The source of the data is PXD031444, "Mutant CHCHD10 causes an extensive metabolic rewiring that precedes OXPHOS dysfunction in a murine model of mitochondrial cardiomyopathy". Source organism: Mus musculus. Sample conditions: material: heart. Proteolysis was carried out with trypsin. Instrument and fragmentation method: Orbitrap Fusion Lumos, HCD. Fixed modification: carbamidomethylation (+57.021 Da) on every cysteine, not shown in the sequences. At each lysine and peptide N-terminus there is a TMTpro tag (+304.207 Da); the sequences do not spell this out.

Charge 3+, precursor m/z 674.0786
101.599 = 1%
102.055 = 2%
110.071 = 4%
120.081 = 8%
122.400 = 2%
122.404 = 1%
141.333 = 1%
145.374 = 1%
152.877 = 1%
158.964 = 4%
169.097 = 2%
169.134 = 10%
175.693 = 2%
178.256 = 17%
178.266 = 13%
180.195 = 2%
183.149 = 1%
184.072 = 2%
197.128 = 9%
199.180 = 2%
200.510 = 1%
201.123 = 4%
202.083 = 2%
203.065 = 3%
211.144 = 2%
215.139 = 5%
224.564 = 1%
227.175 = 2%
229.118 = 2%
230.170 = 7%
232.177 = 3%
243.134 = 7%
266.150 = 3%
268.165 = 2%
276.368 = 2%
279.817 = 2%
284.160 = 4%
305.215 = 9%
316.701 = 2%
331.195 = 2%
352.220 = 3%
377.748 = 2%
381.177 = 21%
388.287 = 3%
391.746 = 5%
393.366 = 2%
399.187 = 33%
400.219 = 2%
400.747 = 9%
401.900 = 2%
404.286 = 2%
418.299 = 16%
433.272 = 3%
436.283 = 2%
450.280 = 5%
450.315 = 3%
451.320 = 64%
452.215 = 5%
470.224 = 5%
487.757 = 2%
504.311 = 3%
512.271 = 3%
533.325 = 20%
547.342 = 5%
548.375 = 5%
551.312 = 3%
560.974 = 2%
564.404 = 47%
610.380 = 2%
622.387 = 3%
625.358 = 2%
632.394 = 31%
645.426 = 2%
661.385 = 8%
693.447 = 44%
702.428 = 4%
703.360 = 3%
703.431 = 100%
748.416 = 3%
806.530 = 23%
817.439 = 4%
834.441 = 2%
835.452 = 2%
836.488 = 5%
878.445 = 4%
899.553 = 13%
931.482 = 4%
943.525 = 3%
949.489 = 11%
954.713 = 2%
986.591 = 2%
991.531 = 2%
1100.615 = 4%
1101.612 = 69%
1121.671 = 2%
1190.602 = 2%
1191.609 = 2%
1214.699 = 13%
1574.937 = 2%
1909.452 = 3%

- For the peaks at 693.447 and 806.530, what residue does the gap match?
  gap=113.083; residue=leucine or isoleucine (L/I); residue mass=113.084

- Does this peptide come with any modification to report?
  The answer is yes: deamidation on N2.

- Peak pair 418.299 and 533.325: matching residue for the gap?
  Gap of 115.026 observed, consistent with residue mass 115.027 for asparagine (N) with deamidation.

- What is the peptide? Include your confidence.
  LN[Deamidated]VAPVSDIIEIK
Assignment confidence: 99%

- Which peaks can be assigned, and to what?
  102.055 imm. E
169.097 int. AP
169.134 int. PV-CO
197.128 int. PV
199.180 int. II-CO
201.123 int. DI-CO
203.065 int. SD
215.139 int. IE-CO
227.175 int. II
229.118 int. DI
243.134 int. IE
266.150 int. PVS-H2O
268.165 int. VAP
284.160 int. PVS
305.215 tag ion
399.187 int. PVSD
418.299 b1
451.320 y1
512.271 int. PVSDI
533.325 b2
564.404 y2
625.358 int. PVSDII
632.394 b3
693.447 y3
703.431 b4
806.530 y4
899.553 b6
986.591 b7
1101.612 b8
1121.671 y7
1214.699 b9

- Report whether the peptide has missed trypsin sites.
  Zero missed sites.

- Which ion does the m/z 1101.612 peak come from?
  The m/z 1101.612 peak is b8, meaning the first 8 residues (LNVAPVSD), charge 1+.

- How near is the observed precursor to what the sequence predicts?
  Compared with the calculated m/z (674.0777), the error amounts to +1.3 ppm.

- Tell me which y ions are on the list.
  y1, y2, y3, y4 and y7.